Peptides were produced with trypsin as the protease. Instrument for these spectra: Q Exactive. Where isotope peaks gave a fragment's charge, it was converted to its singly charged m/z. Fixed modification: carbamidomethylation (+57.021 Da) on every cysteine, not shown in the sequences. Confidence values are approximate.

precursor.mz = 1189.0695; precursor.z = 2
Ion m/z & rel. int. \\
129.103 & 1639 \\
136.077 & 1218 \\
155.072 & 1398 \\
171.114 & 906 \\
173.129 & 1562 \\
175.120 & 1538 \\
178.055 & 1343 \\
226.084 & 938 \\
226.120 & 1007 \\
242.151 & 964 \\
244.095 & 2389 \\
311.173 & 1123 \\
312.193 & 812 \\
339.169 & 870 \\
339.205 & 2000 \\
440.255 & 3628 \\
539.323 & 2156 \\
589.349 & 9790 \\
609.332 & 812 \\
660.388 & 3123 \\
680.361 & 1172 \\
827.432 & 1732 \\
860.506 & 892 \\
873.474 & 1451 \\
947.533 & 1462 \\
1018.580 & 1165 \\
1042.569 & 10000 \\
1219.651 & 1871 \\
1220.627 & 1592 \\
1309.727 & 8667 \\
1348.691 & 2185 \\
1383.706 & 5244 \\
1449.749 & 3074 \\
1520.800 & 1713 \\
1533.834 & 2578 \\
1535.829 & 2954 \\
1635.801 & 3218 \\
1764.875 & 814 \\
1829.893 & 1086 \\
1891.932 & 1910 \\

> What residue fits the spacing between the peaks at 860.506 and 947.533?
Delta = 87.027; match: serine (S) (residue mass 87.032).

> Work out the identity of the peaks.
y1 +R: 175.120
y5: 589.349
y6 +A: 660.388
y8 +SL: 860.506
y9 +S: 947.533
y10 +A: 1018.580
y12 +NS: 1219.651
y13 +E: 1348.691
y14 +T: 1449.749
y15 +A: 1520.800
y16 +D: 1635.801
y19 +GAQ: 1891.932
b2 +EN: 244.095
b2-18: 226.084
b3-18: 339.169
int(APG): 226.120
int(LAPG): 339.205

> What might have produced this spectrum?
ENIEGAQDATENSASSLAPGFIR
Probability correct: 0.99